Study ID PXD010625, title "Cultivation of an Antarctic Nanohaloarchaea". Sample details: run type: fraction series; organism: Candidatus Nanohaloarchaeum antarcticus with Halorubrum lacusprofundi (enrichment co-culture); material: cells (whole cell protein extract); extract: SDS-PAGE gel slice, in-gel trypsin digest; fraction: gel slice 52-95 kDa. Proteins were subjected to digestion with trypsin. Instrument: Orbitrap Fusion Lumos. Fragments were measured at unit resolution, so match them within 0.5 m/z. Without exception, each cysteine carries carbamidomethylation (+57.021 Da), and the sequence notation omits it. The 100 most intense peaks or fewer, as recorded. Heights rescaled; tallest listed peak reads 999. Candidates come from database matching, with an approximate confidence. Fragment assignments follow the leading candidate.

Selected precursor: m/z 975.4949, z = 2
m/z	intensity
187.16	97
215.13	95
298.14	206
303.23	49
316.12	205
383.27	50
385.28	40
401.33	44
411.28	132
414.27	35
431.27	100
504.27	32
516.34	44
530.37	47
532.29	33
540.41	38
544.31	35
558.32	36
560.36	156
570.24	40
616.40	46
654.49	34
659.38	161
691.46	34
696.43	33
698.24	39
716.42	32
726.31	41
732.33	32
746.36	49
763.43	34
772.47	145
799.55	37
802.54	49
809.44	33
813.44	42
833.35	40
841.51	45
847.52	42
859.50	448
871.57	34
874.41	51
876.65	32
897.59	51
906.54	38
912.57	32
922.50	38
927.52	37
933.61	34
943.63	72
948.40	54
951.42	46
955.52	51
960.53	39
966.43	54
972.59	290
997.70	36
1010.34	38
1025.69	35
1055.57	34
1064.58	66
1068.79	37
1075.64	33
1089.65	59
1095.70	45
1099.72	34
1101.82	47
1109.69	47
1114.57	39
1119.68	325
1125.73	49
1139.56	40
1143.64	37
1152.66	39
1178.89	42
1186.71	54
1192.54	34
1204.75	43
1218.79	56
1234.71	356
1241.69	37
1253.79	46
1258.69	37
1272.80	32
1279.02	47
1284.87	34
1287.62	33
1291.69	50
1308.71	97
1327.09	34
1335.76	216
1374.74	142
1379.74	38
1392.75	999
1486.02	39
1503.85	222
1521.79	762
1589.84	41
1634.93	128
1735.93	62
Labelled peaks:
a2 187.16
b2 215.13
b3-H2O 298.14
y3 303.23
b3 316.12
a4 401.33
b4-H2O 411.28
y4-NH3 414.27
y4 431.27
a5 530.37
b5-H2O 540.41
b5 558.32
y5 560.36
y6 659.38
b7 716.42
y7 772.47
b8-H2O 813.44
y8-H2O 841.51
y8 859.50
y9-NH3 955.52
b9-H2O 960.53
y9 972.59
y10 1119.68
y11 1234.71
b12 1291.69
y12 1335.76
y13-H2O 1374.74
y13 1392.75
y14-H2O 1503.85
y14 1521.79
y15 1634.93
y16 1735.93
Top candidate: DVTIEGTDFLSLVEQGAR (0.99)
Modified residues: none; Matched intensity: 67%; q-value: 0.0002; Residues whose order the peaks leave open: D1-V2, G16-R18